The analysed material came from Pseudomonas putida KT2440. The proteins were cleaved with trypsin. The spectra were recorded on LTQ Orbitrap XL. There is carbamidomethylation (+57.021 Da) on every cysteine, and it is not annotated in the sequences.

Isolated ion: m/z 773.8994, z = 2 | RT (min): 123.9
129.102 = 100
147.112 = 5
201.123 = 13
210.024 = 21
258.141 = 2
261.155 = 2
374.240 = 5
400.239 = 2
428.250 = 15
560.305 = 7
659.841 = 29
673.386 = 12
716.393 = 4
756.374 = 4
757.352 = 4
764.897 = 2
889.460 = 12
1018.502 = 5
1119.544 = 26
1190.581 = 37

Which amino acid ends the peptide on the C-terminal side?
Lysine, symbol K.

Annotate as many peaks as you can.
129.10: y_1-H2O, 1190.58: y_11, 659.84: y_12++, 1119.54: y_10, 428.25: b_4, 201.12: a_2, 889.46: y_8, 673.39: y_6, 560.31: y_5, 147.11: y_1, 1018.50: y_9, 716.39: y_13++, 764.90: p-H2O++, 258.14: y_2-H2O

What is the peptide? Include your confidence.
DLKATETDIGNLEK
Estimated confidence: firm, 99%

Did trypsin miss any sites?
1, on the C-terminal side of K3.